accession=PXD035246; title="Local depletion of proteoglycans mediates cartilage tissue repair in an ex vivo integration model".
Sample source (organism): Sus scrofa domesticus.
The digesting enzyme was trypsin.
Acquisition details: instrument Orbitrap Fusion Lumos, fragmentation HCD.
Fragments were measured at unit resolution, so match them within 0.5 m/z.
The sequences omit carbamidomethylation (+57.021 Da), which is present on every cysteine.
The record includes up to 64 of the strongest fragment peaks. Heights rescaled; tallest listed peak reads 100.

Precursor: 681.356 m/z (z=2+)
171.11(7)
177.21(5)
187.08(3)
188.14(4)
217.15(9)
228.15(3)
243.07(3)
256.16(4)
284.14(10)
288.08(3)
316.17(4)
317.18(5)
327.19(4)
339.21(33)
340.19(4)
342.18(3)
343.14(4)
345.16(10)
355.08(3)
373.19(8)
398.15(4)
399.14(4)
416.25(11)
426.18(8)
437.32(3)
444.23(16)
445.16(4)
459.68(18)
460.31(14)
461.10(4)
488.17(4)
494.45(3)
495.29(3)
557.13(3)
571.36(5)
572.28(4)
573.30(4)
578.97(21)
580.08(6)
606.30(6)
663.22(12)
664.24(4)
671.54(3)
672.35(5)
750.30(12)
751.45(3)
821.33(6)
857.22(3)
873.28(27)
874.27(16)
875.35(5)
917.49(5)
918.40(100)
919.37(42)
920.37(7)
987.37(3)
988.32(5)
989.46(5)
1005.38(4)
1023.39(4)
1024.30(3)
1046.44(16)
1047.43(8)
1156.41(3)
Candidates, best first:
* TDVGAPASGPGIPGR[+10.0083] 99%
Intensity explained: 61%
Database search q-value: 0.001
Observed mass: 1360.697 Da
Order not shown by the fragments: T1-D2, P10-I12, P13-R15
Peak identities: 217.15 -> b2; 288.08 -> a3; 316.17 -> b3; 339.21 -> y3; 345.16 -> a4; 355.08 -> b4-H2O; 373.19 -> b4; 416.25 -> a5; 426.18 -> b5-H2O; 444.23 -> b5; 445.16 -> b5 isotope; 459.68 -> y10++; 606.30 -> y6; 663.22 -> y7; 664.24 -> y7 isotope; 672.35 -> precursor-H2O++; 750.30 -> y8; 751.45 -> y8 isotope; 821.33 -> y9; 918.40 -> y10; 919.37 -> y10 isotope; 1005.38 -> b12-H2O; 1023.39 -> b12; 1024.30 -> b12 isotope; 1046.44 -> y12; 1047.43 -> y12 isotope